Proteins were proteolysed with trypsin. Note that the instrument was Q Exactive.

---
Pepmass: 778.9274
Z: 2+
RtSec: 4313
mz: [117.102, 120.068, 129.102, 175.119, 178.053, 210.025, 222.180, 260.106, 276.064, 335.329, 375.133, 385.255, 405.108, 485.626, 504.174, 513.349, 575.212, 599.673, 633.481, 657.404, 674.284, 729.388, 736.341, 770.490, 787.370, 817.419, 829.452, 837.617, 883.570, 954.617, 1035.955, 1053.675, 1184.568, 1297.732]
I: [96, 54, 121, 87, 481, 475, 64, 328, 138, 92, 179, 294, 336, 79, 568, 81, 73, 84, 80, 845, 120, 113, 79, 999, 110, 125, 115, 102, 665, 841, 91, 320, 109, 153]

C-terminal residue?
R, arginine.

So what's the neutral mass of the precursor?
1555.840 Da [(m/z − 1.00728) × 2].

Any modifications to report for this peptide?
Yes - carbamidomethylation on C2.

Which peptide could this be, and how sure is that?
VC[Carbamidomethyl]DEVAIIGSKPLR, probability 0.99

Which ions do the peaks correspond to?
y1 175.12
b2 260.11
C[Carbamidomethyl]D internal 276.06
b3 375.13
y3 385.26
C[Carbamidomethyl]DE internal 405.11
b4 504.17
y4 513.35
y6 657.40
b6 674.28
y13^2 729.39
y7 770.49
b7 787.37
y8 883.57
y9 954.62
y10 1053.68
y12 1297.73

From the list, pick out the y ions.
y1, y3, y4, y6, y7, y8, y9, y10, y12 and y13.

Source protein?
Small ribosomal subunit protein eS17 (rps-17, O01692), residues 34 to 47.